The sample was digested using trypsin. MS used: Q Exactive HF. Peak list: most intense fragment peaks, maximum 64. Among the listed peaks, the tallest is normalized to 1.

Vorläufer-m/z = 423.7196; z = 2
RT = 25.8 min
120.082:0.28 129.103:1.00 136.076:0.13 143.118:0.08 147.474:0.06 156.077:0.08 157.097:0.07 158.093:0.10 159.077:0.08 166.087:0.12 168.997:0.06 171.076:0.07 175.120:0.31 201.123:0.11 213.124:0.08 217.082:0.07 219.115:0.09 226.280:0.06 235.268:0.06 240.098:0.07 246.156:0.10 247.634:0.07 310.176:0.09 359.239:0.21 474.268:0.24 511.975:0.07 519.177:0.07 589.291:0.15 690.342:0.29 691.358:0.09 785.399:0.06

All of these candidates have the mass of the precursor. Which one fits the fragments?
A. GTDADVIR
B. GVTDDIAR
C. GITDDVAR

B

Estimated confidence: 0.99
Explained peaks: 129.103 = a2 | 175.120 = y1 | 690.342 = y6 | 474.268 = y4 | 359.239 = y3 | 589.291 = y5 | 201.123 = internal VT | 158.093 = y1-NH3 | 246.156 = y2 | 157.097 = b2 | 217.082 = internal TD